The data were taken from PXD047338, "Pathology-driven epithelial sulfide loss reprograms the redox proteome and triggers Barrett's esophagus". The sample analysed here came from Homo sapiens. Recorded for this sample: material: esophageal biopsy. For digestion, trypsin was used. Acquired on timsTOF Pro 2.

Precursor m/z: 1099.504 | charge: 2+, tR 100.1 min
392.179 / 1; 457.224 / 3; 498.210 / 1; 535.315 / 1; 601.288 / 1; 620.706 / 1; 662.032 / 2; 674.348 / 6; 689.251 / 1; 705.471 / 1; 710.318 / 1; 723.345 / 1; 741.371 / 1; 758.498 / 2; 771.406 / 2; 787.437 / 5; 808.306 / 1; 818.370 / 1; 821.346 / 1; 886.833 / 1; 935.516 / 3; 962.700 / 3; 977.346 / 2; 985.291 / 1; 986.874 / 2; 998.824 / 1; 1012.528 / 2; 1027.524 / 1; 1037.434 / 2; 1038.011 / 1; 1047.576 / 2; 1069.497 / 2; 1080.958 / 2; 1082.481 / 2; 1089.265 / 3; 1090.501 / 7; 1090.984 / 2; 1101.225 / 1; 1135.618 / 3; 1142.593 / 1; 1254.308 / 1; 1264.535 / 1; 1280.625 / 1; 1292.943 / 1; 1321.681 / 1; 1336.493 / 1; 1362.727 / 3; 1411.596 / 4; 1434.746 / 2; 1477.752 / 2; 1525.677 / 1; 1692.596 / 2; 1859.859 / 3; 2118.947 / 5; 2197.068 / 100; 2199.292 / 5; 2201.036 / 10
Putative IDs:
1. SQDQM[Oxidation]TEDLSLFLGNNTIR: 90%
Calculated monoisotopic mass: 2197.0321 Da | Explained intensity: 14% | Backbone bonds with an ion: 5 of 18 | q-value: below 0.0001 | Protein: Zinc finger CCCH domain-containing protein 14 (ZC3H14, Q6PJT7) | Species: Homo sapiens | Neutral mass: 2196.993 Da | Residues whose order the peaks leave open: S1-E7, D8-S10, G14-R19
Peaks accounted for:
y_6: 674.35
b_6-H2O: 689.25
y_7: 787.44
y_9: 1047.58
precursor-H2O^2: 1090.50
precursor-NH3^2: 1090.98
b_11: 1264.54
y_12: 1362.73
b_12: 1411.60